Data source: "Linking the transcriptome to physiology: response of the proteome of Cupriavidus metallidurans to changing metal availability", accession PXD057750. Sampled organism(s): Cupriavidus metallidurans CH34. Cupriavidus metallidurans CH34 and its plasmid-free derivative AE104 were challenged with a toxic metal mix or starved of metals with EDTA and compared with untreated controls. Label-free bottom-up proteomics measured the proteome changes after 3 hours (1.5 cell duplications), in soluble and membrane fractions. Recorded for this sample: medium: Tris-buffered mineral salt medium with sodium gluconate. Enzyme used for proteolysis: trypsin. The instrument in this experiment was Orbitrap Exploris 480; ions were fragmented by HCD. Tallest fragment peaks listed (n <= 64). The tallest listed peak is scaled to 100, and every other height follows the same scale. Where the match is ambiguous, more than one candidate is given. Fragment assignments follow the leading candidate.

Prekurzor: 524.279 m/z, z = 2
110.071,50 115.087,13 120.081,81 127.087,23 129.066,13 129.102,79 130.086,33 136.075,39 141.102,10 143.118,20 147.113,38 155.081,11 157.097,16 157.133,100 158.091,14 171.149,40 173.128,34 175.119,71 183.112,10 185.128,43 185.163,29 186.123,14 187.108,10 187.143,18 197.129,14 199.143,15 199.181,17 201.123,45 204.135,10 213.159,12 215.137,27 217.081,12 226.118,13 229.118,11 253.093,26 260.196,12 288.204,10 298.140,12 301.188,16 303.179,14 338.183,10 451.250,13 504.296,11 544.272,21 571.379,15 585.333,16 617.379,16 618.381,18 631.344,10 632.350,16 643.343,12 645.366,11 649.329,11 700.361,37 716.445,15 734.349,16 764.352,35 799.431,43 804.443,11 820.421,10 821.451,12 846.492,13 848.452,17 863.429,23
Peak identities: 175.12 y1+ +R; 649.33 y5+; 764.35 y6+ +D; 863.43 y7+ +V; 185.13 b2+ +AL; 158.09 y1-NH3+; 585.33 y5-CH4SO+; 700.36 y6-CH4SO+; 799.43 y7-CH4SO+; 157.13 a2+
Ranking:
1. ALVDDM[Oxidation]LVR (confident, 98%)
Monoisotopic mass: 1046.5430 Da
Share of listed intensity explained: 26%
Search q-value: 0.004
Species: Cupriavidus metallidurans
Measured neutral mass: 1046.543 Da
Residues whose order the peaks leave open: A1-L2, D5-V8